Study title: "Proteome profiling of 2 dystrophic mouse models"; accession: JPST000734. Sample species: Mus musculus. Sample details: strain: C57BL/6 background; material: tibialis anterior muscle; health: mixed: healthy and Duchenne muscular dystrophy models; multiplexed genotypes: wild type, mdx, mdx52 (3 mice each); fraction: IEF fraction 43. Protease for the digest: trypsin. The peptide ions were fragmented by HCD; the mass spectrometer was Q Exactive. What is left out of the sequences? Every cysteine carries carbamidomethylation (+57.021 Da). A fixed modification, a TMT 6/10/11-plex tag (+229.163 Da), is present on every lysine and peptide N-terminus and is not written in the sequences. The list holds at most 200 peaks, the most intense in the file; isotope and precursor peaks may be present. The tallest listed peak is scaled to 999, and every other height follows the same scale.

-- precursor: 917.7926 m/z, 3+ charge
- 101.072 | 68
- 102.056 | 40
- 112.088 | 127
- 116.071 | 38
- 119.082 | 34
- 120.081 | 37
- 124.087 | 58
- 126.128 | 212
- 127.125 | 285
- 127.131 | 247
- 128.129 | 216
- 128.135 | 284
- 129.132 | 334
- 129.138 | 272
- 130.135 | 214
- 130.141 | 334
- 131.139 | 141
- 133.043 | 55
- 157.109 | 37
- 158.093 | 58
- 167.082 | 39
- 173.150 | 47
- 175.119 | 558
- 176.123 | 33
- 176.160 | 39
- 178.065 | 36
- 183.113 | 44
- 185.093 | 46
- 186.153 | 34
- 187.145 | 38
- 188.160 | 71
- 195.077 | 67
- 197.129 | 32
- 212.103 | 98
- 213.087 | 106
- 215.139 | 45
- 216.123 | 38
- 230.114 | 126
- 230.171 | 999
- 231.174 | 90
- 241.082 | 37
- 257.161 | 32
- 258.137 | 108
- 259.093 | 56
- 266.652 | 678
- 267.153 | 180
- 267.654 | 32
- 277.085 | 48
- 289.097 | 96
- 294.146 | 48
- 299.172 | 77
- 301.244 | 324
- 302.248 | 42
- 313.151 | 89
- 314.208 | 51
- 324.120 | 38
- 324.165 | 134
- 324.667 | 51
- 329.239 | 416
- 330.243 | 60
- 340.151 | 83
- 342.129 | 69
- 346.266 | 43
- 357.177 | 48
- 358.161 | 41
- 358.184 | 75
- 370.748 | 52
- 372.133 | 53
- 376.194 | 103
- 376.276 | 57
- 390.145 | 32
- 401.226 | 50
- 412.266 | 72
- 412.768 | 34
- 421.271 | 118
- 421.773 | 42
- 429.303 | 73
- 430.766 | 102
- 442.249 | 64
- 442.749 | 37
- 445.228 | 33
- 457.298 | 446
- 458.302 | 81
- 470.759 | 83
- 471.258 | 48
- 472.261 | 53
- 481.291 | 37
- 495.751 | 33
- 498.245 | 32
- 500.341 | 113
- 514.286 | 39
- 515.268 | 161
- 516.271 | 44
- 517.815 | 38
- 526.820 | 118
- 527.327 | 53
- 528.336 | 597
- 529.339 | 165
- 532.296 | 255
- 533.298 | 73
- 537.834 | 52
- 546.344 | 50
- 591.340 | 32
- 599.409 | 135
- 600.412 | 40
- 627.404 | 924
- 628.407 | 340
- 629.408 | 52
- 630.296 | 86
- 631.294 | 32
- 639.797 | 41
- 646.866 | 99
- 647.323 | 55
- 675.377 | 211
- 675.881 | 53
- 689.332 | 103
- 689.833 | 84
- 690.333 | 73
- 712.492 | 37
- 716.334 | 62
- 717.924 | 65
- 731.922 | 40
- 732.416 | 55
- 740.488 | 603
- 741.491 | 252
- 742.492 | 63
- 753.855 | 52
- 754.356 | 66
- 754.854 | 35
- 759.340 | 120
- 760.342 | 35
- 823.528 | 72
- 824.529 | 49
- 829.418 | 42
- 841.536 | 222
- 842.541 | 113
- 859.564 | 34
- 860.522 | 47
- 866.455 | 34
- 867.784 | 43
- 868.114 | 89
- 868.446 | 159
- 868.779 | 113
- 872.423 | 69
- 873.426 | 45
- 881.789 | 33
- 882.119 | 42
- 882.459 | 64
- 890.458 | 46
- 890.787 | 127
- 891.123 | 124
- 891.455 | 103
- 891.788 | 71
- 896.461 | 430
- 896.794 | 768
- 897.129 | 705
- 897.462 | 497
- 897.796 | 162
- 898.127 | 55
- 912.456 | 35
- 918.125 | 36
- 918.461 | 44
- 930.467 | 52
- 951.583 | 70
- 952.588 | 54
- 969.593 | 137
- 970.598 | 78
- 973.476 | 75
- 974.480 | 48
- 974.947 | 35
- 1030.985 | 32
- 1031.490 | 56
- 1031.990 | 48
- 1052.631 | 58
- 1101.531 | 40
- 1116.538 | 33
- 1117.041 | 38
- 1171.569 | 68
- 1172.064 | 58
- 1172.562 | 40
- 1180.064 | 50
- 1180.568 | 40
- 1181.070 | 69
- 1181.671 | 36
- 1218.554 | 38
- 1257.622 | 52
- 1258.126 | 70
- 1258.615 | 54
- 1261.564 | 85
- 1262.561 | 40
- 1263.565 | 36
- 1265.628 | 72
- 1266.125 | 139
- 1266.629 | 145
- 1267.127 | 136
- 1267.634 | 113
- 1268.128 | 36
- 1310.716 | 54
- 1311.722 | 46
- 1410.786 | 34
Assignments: 175.12: y1+ +R; 532.30: y4+ +NSR; 266.65: y4++; 647.32: y5+ +D; 324.17: y5++; 445.23: y7++ +IE; 495.75: y8++ +T; 639.80: y10++ +CQ; 689.33: y11++ +V; 753.86: y12++ +E; 329.24: b1+ +V; 457.30: b2+ +Q; 528.34: b3+ +A; 627.40: b4+ +V; 740.49: b5+ +I; 841.54: b6+ +T; 969.59: b7+ +Q; 157.11: y1-H2O+; 158.09: y1-NH3+; 401.23: y3-NH3+; 514.29: y4-H2O+; 515.27: y4-NH3+; 258.14: y4-NH3++; 630.30: y5-NH3+; 759.34: y6-NH3+; 872.42: y7-NH3+; 973.48: y8-NH3+; 1101.53: y9-NH3+; 1261.56: y10-NH3+; 823.53: b6-H2O+; 951.58: b7-H2O+; 1052.63: b8-CH4SO+; 1181.67: b9-CH4SO+; 1310.72: b10-CH4SO+; 301.24: a1+; 429.30: a2+; 500.34: a3+; 599.41: a4+; 712.49: a5+; 896.46: precursor-CH4SO+++; 187.15: internal IT-CO; 197.13: internal IT-H2O; 212.10: internal TQ-H2O; 215.14: internal IT; 230.11: internal TQ; 241.08: internal EE-H2O; 259.09: internal EE; 277.09: internal M(ox)E; 289.10: internal CQ; 299.17: internal QAV; 314.21: internal VIT; 340.15: internal EEV-H2O; 358.16: internal EEV; 358.18: internal NSR; 372.13: internal CQT-H2O; 390.15: internal CQT; 101.07: imm. Q; 102.06: imm. E; 112.09: imm. R-NH3; 133.04: imm. C(cam); 230.17: intact tag; 126.13: reporter ion; 127.13: reporter ion; 127.13: reporter ion; 128.13: reporter ion; 128.14: reporter ion; 129.13: reporter ion; 129.14: reporter ion; 130.14: reporter ion; 130.14: reporter ion; 131.14: reporter ion; 176.12: y1+ 13C; 231.17: intact tag 13C; 267.15: y4++ 13C; 267.65: y4++ 13C2; 302.25: a1+ 13C; 324.67: y5++ 13C; 330.24: b1+ 13C; 458.30: b2+ 13C; 516.27: y4-NH3+ 13C; 529.34: b3+ 13C; 533.30: y4+ 13C; 600.41: a4+ 13C; 628.41: b4+ 13C; 629.41: b4+ 13C2; 631.29: y5-NH3+ 13C; 689.83: y11++ 13C; 690.33: y11++ 13C2; 741.49: b5+ 13C; 742.49: b5+ 13C2; 754.36: y12++ 13C; 754.85: y12++ 13C2; 760.34: y6-NH3+ 13C; 824.53: b6-H2O+ 13C; 842.54: b6+ 13C; 873.43: y7-NH3+ 13C; 896.79: precursor-CH4SO+++ 13C; 897.13: precursor-CH4SO+++ 13C2; 897.46: precursor-CH4SO+++ 13C3; 952.59: b7-H2O+ 13C; 970.60: b7+ 13C; 974.48: y8-NH3+ 13C; 1262.56: y10-NH3+ 13C; 1263.57: y10-NH3+ 13C2; 1311.72: b10-CH4SO+ 13C
Putative peptide: VQAVITQM(ox)EEVCQTIEDNSRR
Reliability: almost certain, 99%
Modifications: oxidation on M8
Chemical formula: C109[13C]4H192N33[15N]O41S2
Mass error: +1.1 ppm
Species: Mus musculus
Measured neutral mass: 2750.356 Da
Stretches of unproven order: M8-E9, C12-Q13, I15-E16, N18-R20